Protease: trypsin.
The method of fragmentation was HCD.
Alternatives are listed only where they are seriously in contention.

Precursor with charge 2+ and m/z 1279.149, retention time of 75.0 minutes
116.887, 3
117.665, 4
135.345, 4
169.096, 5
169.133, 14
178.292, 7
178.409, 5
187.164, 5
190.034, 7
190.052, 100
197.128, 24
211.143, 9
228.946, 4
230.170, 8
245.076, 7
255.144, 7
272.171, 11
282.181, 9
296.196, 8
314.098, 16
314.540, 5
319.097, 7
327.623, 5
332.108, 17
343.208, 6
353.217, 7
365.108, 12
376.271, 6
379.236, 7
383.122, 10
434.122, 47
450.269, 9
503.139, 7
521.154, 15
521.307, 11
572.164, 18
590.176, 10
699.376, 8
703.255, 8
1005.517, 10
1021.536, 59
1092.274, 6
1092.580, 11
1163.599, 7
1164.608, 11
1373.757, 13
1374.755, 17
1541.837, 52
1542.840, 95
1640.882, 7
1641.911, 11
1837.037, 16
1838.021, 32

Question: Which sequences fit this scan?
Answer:
1) [+42.0106]-M[+15.9949]EDSSLPVVPAPIAAPGPAPSATAPR | 0.99

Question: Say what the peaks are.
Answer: 272.171 = y2, 343.208 = y3, 699.376 = y7, 1021.536 = y11, 1092.580 = y12, 1163.599 = y13, 1373.757 = y15, 1541.837 = y17, 1640.882 = y18, 1837.037 = y20, 190.052 = b1, 319.097 = b2, 434.122 = b3, 521.154 = b4, 255.144 = y2-NH3, 503.139 = b4-H2O, 590.176 = b5-H2O, 703.255 = b6-H2O, 169.096 = internal-PA, 169.133 = internal-PV-CO, 197.128 = internal-PV, 211.143 = internal-LP, 245.076 = internal-ED, 282.181 = internal-API, 296.196 = internal-PVV, 314.098 = internal-EDS-H2O, 332.108 = internal-EDS, 353.217 = internal-APIA, 379.236 = internal-PAPI, 450.269 = internal-PAPIA, 521.307 = internal-PAPIAA, 1374.755 = y15 isotope, 1542.840 = y17 isotope

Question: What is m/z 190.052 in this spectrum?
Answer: What appears at m/z 190.052 is b1, namely the first residue (M), charge 1+.

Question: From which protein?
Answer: Flt3-interacting zinc finger protein 1 (Fiz1, Q9WTJ4, Mus musculus), residues 1 to 26.